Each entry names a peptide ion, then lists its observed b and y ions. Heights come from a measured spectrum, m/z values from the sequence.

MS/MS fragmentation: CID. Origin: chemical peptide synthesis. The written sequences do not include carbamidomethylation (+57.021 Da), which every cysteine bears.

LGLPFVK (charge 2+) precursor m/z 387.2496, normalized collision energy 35
660.41,38 = y6
627.39,5 = b6
603.39,33 = y5
490.30,100 = y4
302.20,15 = y5 2+
284.20,27 = b3
246.18,2 = y2
171.11,15 = b2
147.11,3 = y1

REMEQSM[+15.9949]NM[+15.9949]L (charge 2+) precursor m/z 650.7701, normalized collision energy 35
1022.40,6 = b8
1015.39,2 = y8
908.36,13 = b7
884.35,4 = y7
761.32,6 = b6
755.31,6 = y6
674.29,25 = b5
627.25,22 = y5
585.22,100 = b9 2+
546.23,12 = b4
540.22,5 = y4
511.71,5 = b8 2+
417.19,7 = b3
393.18,7 = y3
286.15,2 = b2
279.14,3 = y2

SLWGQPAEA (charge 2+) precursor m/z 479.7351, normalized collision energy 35
869.42,9 = b8
758.35,100 = y7
740.37,45 = b7
669.34,18 = b6
572.28,18 = b5
515.25,9 = y5
444.22,36 = b4
219.10,9 = y2
201.12,82 = b2

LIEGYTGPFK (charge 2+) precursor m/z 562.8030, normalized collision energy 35
1011.51,1 = y9
978.49,3 = b9
898.43,100 = y8
769.39,28 = y7
734.37,2 = b7
712.37,5 = y6
677.35,4 = b6
576.30,2 = b5
549.30,8 = y5
506.26,4 = y9 2+
449.72,6 = y8 2+
448.26,9 = y4
413.24,2 = b4
391.23,3 = y3
356.22,7 = b3
227.18,24 = b2

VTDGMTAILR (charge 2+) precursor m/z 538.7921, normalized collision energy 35
902.47,2 = b9
876.46,100 = y8
789.38,2 = b8
761.43,13 = y7
704.41,5 = y6
676.30,2 = b7
605.26,4 = b6
573.37,24 = y5
504.21,6 = b5
489.26,2 = y9 2+
472.32,10 = y4
438.73,3 = y8 2+
401.29,10 = y3
373.17,2 = b4
316.15,7 = b3
288.20,8 = y2
201.12,23 = b2
175.12,5 = y1